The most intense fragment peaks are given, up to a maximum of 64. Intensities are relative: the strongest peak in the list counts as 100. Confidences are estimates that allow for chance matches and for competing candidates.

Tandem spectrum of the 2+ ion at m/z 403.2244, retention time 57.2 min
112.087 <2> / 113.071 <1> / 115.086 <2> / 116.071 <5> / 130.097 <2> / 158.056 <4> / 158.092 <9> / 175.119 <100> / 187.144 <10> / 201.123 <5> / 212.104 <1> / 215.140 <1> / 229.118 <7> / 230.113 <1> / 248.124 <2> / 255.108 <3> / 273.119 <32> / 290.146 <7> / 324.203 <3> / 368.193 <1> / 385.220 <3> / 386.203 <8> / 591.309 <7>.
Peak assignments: 175.119 y1, 290.146 y2, 591.309 y5, 215.140 b2, 158.092 y1-NH3, 273.119 y2-NH3, 385.220 y3-H2O, 386.203 y3-NH3, 187.144 a2, 201.123 int LS, 229.118 int ID, 112.087 imm. R-NH3
Candidates, best first:
  TLSTIDR (likely)
Precursor neutral mass: 804.434 Da

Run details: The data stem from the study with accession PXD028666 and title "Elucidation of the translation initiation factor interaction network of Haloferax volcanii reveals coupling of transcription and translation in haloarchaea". Taxon: Haloferax volcanii. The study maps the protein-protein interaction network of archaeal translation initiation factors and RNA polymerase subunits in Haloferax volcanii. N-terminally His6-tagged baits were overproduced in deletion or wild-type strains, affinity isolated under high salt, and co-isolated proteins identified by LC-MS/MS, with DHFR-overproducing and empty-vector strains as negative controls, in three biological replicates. Recorded for this sample: material: cytoplasmic extract, nickel affinity eluate; extract: His6-tag co-affinity isolation, tryptic digest. The enzyme used for digestion was trypsin. The instrument in this experiment was LTQ Orbitrap Velos; ions were fragmented by HCD.